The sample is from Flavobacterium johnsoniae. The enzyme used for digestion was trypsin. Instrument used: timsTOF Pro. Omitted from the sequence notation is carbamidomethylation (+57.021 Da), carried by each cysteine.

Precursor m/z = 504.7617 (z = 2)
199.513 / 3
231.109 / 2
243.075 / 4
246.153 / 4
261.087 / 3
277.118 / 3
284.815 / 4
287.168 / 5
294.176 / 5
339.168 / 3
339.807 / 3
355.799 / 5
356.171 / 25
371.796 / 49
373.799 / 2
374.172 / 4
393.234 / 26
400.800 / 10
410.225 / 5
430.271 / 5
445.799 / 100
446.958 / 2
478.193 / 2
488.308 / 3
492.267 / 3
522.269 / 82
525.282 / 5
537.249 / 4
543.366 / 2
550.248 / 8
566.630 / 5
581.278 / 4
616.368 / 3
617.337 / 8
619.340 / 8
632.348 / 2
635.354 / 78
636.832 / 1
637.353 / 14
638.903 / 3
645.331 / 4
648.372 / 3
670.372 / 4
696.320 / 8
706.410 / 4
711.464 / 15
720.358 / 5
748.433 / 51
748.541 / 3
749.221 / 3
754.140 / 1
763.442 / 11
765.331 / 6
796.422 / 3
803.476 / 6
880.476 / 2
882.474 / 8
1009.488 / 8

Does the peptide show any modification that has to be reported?
No modification to report.

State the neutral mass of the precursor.
Evaluating 2 × (m/z − 1.00728) gives 1007.509 Da.

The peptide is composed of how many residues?
The peptide is 8 residues long.

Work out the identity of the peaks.
y2	246.153
y4	522.269
y5	635.354
y6	748.433
b2	261.087
b3	374.172
y5-H2O	617.337
b2-H2O	243.075

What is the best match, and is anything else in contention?
EMLLEFAR, 98%

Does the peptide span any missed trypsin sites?
None present.

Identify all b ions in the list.
b2 and b3.

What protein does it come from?
Epimerase (BKM63_16825, A0A1J7BPB0), residues 216 to 223.

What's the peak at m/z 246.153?
The ion y2 gives the peak at m/z 246.153; it corresponds to the last 2 residues (AR), charge 1+.